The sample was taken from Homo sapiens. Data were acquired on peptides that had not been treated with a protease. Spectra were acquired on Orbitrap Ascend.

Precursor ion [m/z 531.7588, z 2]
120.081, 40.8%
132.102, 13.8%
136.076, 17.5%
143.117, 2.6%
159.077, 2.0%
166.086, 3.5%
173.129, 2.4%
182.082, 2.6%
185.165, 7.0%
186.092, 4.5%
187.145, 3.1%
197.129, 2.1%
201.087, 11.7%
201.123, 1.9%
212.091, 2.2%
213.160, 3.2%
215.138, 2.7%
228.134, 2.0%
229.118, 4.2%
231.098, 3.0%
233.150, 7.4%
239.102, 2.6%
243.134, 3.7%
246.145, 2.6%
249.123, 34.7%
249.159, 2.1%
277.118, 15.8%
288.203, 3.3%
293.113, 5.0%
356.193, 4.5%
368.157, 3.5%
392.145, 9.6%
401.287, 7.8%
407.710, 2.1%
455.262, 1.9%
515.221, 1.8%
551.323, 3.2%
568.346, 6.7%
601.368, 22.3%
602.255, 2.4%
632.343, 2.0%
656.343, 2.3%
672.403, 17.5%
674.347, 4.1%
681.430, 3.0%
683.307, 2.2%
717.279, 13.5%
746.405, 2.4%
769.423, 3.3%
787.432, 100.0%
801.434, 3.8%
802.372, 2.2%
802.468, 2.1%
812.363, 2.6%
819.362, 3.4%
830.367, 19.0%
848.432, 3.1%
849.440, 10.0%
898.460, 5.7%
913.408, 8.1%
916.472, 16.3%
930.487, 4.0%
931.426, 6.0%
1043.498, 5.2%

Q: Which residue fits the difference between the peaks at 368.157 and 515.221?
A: Measured gap 147.064 versus residue mass 147.068: a match to phenylalanine (F).

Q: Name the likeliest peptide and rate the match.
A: TEHFSDLTL - almost certain

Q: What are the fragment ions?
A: y1 +L 132.102; y2 +T 233.150; b2 +TE 231.098; b3 +H 368.157; b4 +F 515.221; b5 +S 602.255; b6 +D 717.279; b7 +L 830.367; b8 +T 931.426; y2-18 215.138; y7-18^2+ 407.710; b7-18 812.363; b8-18 913.408; a7 802.372; F immonium 120.081
Probably mixed in: FEDAAEIRL (2+), giving b2 277.118; y2 288.203; b3 392.145; y3 401.287; y5 601.368; y6 672.403; y7 787.432; y8 916.472